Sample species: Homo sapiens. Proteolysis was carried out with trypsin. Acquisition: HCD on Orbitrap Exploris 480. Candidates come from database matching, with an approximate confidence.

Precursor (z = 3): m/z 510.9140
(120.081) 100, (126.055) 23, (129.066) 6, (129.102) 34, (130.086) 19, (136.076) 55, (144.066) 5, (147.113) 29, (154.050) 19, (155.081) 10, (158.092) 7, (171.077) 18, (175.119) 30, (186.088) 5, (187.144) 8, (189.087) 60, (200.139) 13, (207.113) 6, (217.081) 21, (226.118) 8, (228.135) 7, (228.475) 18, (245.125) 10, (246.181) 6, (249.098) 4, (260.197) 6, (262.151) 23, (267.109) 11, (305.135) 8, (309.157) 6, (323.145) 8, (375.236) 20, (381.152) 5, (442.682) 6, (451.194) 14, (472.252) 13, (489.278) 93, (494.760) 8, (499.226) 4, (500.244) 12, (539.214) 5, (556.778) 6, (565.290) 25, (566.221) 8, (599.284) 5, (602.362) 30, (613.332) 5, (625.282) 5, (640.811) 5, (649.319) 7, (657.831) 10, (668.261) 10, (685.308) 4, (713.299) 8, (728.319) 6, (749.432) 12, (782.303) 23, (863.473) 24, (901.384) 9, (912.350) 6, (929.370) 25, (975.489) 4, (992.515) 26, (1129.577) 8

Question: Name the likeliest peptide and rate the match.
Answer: SEGQHENFLNISR
Chance of being right: 99%
Competing matches: none

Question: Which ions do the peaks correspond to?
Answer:
imm F	120.081
y_1-NH3	158.092
y_1	175.119
int GQ	186.088
a_2	189.087
int LN-CO	200.139
b_2	217.081
int LN	228.135
y_2-NH3	245.125
int HE-H2O	249.098
y_2	262.151
int HE	267.109
int GQH	323.145
y_3	375.236
int HEN	381.152
y_4-NH3	472.252
y_4	489.278
y_9-NH3++	556.778
y_9++	565.290
y_5	602.362
y_11-NH3++	649.319
y_11++	657.831
b_6	668.261
y_6	749.432
b_7	782.303
y_7	863.473
a_8	901.384
b_8-NH3	912.350
b_8	929.370
y_8-NH3	975.489
y_8	992.515
y_9	1129.577

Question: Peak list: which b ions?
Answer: b2, b6, b7 and b8.

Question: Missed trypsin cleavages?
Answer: No.

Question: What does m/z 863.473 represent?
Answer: m/z 863.473: y_7, the last 7 residues (NFLNISR), charge 1+.

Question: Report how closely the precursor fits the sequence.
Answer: The m/z calculates to 510.9147, so the error is -1.4 ppm.